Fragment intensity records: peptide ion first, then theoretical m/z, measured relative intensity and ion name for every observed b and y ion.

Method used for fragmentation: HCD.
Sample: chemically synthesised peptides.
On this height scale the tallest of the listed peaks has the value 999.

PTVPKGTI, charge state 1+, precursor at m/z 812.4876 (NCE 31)
199.108	30	b2
298.176	30	b3
395.229	20	b4
418.266	80	y4
515.319	999	y5
523.324	30	b5
580.345	40	b6
614.387	80	y6
681.393	70	b7

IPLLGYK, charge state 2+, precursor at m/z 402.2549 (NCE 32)
147.113	240	y1
211.144	480	b2
310.176	190	y2
324.228	110	b3
345.713	889	y6^2+
367.198	539	y3
480.282	969	y4
593.366	709	y5
690.419	999	y6

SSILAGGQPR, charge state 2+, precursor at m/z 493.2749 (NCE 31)
175.071	50	b2
175.119	40	y1
272.172	70	y2
288.155	180	b3
349.701	20	y7^2+
400.230	10	y3
401.239	40	b4
449.759	20	y9^2+
457.252	80	y4
472.277	20	b5
514.273	669	y5
585.310	999	y6
586.320	160	b7
698.394	729	y7
811.478	50	y8

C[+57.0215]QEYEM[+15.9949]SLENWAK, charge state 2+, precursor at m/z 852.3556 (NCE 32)
147.113	170	y1
218.150	290	y2
289.096	999	b2
404.229	250	y3
418.139	829	b3
518.272	370	y4
581.202	80	b4
647.315	240	y5
710.245	40	b5
760.399	110	y6
847.431	300	y7
857.280	20	b6
994.466	180	y8
1123.509	200	y9
1286.572	170	y10
1415.615	120	y11

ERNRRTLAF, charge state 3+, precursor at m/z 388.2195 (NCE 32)
166.086	999	y1
237.123	175	y2
278.651	50	b4^2+
356.702	50	b5^2+
439.254	75	y7^2+
463.768	150	b7^2+
499.286	50	b8^2+
556.295	25	b4
607.356	25	y5

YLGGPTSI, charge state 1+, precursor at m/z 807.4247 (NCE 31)
219.134	160	y2
277.155	140	b2
320.182	70	y3
334.176	90	b3
391.198	100	b4
417.234	999	y4
474.256	300	y5
531.277	280	y6
589.298	70	b6
644.361	60	y7
676.330	90	b7

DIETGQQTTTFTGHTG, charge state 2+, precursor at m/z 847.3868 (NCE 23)
229.118	839	b2
314.146	140	y3
358.161	779	b3
371.167	430	y4
411.193	40	y8^2+
459.209	559	b4
472.215	629	y5
516.230	230	b5
589.775	100	y11^2+
618.286	80	y12^2+
619.283	500	y6
644.289	330	b6
668.810	799	y13^2+
720.331	559	y7
733.331	819	y14^2+
772.347	380	b7
789.873	40	y15^2+
809.871	50	b15^2+
821.379	649	y8
873.395	240	b8
922.427	999	y9
974.443	40	b9
1050.485	719	y10
1075.490	50	b10
1178.544	230	y11
1222.559	50	b11
1235.565	769	y12
1336.613	490	y13
1465.655	100	y14

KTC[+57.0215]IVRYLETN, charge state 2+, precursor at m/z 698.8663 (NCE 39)
133.061	999	y1
230.150	228	b2
234.108	542	y2
379.721	143	b6^2+
390.181	114	b3
461.252	143	b7^2+
517.794	200	b8^2+
582.316	285	b9^2+
758.434	143	b6
795.400	285	y6
894.468	371	y7
921.497	171	b7
1007.552	457	y8
1163.624	285	b9
1167.583	885	y9
1268.630	770	y10

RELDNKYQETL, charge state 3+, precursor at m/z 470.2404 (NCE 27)
132.102	999	y1
233.150	470	y2
257.635	10	b4^2+
286.151	170	b2
362.192	40	y3
378.704	50	b6^2+
399.235	300	b3
460.235	180	b7^2+
514.262	809	b4
524.265	420	b8^2+
588.786	709	b9^2+
628.305	460	b5
639.310	589	b10^2+
653.314	50	y5
756.400	150	b6
781.409	20	y6
919.463	70	b7
1047.522	10	b8

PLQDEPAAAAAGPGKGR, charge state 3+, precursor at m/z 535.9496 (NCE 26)
211.144	270	b2
232.140	30	y2
257.658	100	y5^2+
286.169	120	y6^2+
321.688	100	y7^2+
339.203	150	b3
357.206	90	y8^2+
392.725	100	y9^2+
428.243	50	y10^2+
454.230	70	b4
512.288	370	y12^2+
514.310	230	y5
571.331	330	y6
576.810	170	y13^2+
583.272	100	b5
634.323	420	y14^2+
642.368	240	y7
698.352	999	y15^2+
713.405	150	y8
751.362	90	b7
754.894	300	y16^2+
784.442	100	y9
822.399	160	b8
855.480	40	y10
893.436	130	b9
926.517	20	y11
964.473	50	b10
1023.569	60	y12
1035.510	10	b11

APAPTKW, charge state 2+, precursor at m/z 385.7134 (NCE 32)
169.097	949	b2
205.097	210	y1
240.134	140	b3
266.150	210	y4^2+
333.192	470	y2
350.195	300	y6^2+
434.240	170	y3
531.293	999	y4
602.330	430	y5
699.382	60	y6